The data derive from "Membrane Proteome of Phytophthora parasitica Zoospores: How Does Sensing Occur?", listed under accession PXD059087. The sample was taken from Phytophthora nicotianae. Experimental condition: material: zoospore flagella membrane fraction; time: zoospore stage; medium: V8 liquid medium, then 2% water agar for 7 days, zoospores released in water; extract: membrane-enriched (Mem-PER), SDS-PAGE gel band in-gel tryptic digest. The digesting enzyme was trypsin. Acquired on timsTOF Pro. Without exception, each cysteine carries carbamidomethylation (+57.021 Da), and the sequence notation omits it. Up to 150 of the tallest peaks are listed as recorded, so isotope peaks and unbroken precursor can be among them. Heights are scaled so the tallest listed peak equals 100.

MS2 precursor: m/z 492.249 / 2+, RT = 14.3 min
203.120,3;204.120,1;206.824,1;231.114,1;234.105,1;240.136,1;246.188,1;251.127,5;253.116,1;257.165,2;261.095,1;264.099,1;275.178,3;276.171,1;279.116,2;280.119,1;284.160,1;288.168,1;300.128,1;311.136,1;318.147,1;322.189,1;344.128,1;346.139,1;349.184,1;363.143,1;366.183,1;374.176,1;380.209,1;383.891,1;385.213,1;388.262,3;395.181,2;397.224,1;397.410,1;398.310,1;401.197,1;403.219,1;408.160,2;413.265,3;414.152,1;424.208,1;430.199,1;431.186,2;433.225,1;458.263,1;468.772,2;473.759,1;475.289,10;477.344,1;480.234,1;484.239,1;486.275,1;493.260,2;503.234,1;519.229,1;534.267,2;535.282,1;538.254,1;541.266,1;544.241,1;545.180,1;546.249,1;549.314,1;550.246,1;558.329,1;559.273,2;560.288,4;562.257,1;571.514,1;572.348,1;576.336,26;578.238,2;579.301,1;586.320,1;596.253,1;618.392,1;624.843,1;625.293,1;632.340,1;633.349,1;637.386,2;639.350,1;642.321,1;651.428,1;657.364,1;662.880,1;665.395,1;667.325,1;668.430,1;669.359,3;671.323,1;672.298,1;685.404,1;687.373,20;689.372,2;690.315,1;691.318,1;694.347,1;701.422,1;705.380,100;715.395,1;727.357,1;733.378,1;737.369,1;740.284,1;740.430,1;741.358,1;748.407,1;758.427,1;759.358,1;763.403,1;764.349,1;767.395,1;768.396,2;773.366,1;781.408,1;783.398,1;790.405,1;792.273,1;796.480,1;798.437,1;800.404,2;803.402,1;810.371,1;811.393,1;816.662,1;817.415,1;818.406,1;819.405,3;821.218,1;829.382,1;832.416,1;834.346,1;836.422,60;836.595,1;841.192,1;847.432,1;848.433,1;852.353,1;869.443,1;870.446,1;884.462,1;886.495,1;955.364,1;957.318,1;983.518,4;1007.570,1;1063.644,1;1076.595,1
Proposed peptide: FMETSLQK
ID confidence: confident, 99%
Modified residues: none; Formula: C43H70N10O14S; Share of listed intensity explained: 63%; Residues the ladder does not order: S5-K8
Fragment matches: 279.116 -> b2+ | 280.119 -> b2+ M+1 | 408.160 -> b3+ | 458.263 -> y4-NH3+ | 475.289 -> y4+ | 558.329 -> y5-H2O+ | 576.336 -> y5+ | 687.373 -> y6-H2O+ | 705.380 -> y6+ | 818.406 -> y7-H2O+ | 836.422 -> y7+